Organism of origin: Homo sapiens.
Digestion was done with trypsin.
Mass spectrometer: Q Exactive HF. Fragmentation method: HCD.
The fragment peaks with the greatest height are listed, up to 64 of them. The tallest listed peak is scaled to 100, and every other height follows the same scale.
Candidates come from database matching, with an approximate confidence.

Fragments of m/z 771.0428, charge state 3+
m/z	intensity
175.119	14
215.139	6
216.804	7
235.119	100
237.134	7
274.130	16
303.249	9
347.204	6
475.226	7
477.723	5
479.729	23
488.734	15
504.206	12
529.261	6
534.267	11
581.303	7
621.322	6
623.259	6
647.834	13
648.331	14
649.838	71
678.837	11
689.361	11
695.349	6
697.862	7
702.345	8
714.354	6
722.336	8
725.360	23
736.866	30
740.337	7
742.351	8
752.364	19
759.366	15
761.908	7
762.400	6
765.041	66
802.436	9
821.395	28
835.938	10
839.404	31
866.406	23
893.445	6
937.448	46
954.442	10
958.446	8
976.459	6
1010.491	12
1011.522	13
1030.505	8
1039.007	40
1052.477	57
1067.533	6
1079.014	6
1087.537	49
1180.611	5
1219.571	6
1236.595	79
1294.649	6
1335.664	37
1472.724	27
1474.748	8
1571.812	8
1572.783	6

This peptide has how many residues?
It contains 21 residues.

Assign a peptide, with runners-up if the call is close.
HPGSFDVVHVK(+56.03)DANGNSFATR (prob. 90%)

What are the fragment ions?
175.119  y1
347.204  y3
581.303  y5
695.349  y6
752.364  y7
866.406  y8
937.448  y9
1052.477  y10
1236.595  y11
1335.664  y12
1472.724  y13
736.866  y13 2+
835.938  y15 2+
893.445  y16 2+
1010.491  y18 2+
1039.007  y19 2+
1087.537  y20 2+
725.360  y20 3+
235.119  b2
740.337  b7
839.404  b8
976.459  b9
488.734  b9 2+
1219.571  y11-NH3
1030.505  y19-NH3 2+
1079.014  y20-NH3 2+
274.130  b3-H2O
623.259  b6-H2O
821.395  b8-H2O
958.446  b9-H2O
479.729  b9-H2O 2+
529.261  b10-H2O 2+
621.322  b11-H2O 2+
678.837  b12-H2O 2+
714.354  b13-H2O 2+
765.041  p-H2O 3+
237.134  int. VH
504.206  int. PGSFD